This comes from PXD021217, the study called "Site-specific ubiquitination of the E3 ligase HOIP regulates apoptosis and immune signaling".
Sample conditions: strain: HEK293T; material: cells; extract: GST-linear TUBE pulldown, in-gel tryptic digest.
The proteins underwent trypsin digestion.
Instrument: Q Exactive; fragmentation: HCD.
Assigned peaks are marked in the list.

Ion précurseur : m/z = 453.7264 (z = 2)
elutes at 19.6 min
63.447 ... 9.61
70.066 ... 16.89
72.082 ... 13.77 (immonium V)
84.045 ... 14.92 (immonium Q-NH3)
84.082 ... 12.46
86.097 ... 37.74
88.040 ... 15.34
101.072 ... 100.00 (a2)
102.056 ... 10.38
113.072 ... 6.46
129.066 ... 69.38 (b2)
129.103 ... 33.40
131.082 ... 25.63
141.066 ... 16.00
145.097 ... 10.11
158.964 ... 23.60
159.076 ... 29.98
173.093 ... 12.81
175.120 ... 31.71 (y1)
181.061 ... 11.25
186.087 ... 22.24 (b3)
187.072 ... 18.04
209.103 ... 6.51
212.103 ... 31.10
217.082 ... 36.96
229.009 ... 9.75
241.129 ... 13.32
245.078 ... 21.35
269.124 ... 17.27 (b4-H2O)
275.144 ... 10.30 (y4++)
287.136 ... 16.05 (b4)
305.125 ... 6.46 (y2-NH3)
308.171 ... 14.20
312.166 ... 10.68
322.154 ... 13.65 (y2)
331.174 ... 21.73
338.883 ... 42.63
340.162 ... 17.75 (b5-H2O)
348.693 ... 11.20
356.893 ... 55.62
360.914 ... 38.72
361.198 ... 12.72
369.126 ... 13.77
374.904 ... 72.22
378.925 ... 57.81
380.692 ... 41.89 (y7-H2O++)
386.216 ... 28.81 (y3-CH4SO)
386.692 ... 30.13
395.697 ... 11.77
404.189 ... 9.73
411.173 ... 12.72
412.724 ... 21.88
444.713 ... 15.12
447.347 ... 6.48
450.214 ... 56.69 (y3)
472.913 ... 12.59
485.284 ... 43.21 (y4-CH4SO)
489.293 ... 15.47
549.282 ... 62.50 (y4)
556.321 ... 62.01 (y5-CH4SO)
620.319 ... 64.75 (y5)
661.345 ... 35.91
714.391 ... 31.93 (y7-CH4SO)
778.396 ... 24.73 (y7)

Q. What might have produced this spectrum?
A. GAGTAVQM[Oxidation]R (firm)

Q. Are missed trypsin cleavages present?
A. Zero missed sites.

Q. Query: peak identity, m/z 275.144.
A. The peak at m/z 275.144 is y4++: the last 4 residues (VQMR), charge 2+.